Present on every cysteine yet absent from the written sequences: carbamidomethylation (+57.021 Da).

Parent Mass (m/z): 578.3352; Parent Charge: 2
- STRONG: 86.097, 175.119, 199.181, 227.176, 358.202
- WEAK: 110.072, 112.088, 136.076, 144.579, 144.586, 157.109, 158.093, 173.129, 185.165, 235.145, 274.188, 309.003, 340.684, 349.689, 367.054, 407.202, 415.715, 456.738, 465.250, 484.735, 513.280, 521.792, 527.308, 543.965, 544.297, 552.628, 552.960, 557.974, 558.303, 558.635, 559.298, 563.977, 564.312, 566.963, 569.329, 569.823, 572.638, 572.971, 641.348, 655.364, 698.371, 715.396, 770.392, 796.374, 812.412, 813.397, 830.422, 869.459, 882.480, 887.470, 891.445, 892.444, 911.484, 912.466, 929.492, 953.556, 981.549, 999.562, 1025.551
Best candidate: ILVDGNNRVR
Estimated probability: 0.99
Alternative assignments: none close
Modified residues: none
Precursor mass error: +3.3 ppm
Share of listed intensity explained: 82%
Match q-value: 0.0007
Protein match: Putative Ferredoxin-NADP(+) reductase (NITINOP_2791, A0A0S4KTH1)
Organism: Candidatus Nitrospira
Observed mass: 1154.656 Da
Order taken from the database: G5-R8
What each peak is: 175.119 y1+, 274.188 y2+, 715.396 y6+, 358.202 y6++, 830.422 y7+, 415.715 y7++, 929.492 y8+, 465.250 y8++, 521.792 y9++, 227.176 b2+, 882.480 b8+, 981.549 b9+, 157.109 y1-H2O+, 158.093 y1-NH3+, 527.308 y4-NH3+, 641.348 y5-NH3+, 698.371 y6-NH3+, 349.689 y6-NH3++, 812.412 y7-H2O+, 813.397 y7-NH3+, 407.202 y7-NH3++, 911.484 y8-H2O+, 912.466 y8-NH3+, 456.738 y8-NH3++, 1025.551 y9-NH3+, 513.280 y9-NH3++, 199.181 a2+, 953.556 a9+, 569.329 precursor-H2O++, 569.823 precursor-NH3++, 86.097 imm L/I, 112.088 imm R-NH3

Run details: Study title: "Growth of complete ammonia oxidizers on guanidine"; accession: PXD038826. Sample from Candidatus Nitrospira inopinata. Proteomics of the comammox bacterium Nitrospira inopinata grown on guanidine or ammonium as sole substrate. The design compares protein expression between the two substrate treatments, with replicate cultures. Peptides were generated by digestion with trypsin. The mass spectrometer used was Q Exactive HF, with HCD as the fragmentation method.